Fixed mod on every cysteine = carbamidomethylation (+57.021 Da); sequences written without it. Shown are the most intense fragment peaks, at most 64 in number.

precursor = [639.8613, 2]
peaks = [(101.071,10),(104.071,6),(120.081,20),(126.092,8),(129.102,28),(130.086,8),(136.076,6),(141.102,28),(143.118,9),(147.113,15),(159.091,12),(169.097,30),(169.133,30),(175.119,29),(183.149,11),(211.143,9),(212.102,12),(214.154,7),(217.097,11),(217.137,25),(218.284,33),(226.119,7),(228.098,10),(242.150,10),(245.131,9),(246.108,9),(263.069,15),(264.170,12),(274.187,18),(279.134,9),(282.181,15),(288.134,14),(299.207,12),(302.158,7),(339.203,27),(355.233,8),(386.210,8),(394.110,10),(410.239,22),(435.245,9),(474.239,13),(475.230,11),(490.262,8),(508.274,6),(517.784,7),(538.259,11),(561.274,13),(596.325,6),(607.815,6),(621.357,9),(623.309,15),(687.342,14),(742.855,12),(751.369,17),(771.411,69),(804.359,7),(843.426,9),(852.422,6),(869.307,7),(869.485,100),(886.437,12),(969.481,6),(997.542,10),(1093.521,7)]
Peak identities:
101.071	immonium Q
141.102	a2
169.097	b2
175.119	y1
264.170	b3-18
274.187	y2
282.181	b3
339.203	internal-PLQ
410.239	b4
435.245	y7(2+)
490.262	b5-17
869.485	y7
997.542	y8
ID: APLQPQQIEVR (99%)
Calculated monoisotopic mass: 1277.7092 Da
Error: -0.9 ppm
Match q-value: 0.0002
Source protein: Msx2-interacting protein (SPEN, Q96T58)
Apparently also in the isolation window: LMM[Oxidation]DPLSGQNR (2+, m/z 639.30): b2 245.131, y4 474.239, y5 561.274, y7 771.411, b7 804.359, y8 886.437

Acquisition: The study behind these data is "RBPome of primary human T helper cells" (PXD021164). In terms of species, the sample is from Homo sapiens. The study maps RNA-binding proteins (the RBPome) of primary T helper cells by UV crosslinking followed by oligo-dT RNA interactome capture and orthogonal organic phase separation. This human RNA interactome capture subset compares UV-crosslinked with non-crosslinked CD4+ T cell blasts cultured under TH0 conditions from separate donors, plus one induced regulatory T cell sample. The sample: material: induced regulatory CD4+ T cells; treatment: UV crosslinking; extract: oligo-dT RNA interactome capture eluate, RNase treated. Enzyme used for proteolysis: trypsin. Instrument: Q Exactive HF, HCD.